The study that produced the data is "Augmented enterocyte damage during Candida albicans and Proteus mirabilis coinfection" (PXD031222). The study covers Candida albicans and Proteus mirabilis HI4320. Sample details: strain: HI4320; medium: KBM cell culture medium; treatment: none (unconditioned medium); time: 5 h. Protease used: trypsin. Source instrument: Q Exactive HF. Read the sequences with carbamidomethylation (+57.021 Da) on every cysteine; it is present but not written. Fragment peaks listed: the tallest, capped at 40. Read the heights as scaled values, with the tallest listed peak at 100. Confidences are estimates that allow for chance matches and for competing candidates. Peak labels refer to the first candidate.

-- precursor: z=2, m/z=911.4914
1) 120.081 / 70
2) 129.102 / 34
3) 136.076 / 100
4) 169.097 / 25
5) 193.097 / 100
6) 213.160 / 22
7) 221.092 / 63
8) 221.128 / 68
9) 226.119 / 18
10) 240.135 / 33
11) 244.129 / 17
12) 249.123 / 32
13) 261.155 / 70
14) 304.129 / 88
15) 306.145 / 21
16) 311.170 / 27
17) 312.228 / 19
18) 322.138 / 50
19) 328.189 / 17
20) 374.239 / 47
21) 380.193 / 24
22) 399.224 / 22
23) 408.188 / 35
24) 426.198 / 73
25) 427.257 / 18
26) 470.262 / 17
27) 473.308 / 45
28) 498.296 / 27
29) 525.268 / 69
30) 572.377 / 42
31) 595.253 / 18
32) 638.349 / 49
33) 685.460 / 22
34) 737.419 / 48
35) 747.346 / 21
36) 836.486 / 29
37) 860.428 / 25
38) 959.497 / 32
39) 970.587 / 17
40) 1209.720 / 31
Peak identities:
261.155  y(2)
374.239  y(3)
473.308  y(4)
572.377  y(5)
685.460  y(6)
970.587  y(9)
1209.720  y(12)
221.092  b(2)
322.138  b(3)
129.102  y(1)-18
244.129  y(2)-17
304.129  b(3)-18
595.253  b(6)-18
193.097  a(2)
169.097  internal PA
213.160  internal VI
221.128  internal TF-28
240.135  internal PAA
249.123  internal TF
306.145  internal TFG
311.170  internal PAAA
312.228  internal VIV
328.189  internal DVI
399.224  internal ADVI
426.198  internal PAAAD
427.257  internal DVIV
525.268  internal PAAADV
120.081  Imm-F
136.076  Imm-Y
Likeliest peptide: GYTFGSPAAADVIVVINK
Confidence in the match: 99%
Next best: none found
Mods: none
Elemental formula: C84H132N20O25
Calculated mass: 1820.9672 Da
Mass error: +0.5 ppm
Bond coverage: 9 of 17
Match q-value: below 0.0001
Source protein: Lipoprotein (PMI0112, B4EU50)
Residues: 92-109
Measured neutral mass: 1820.968 Da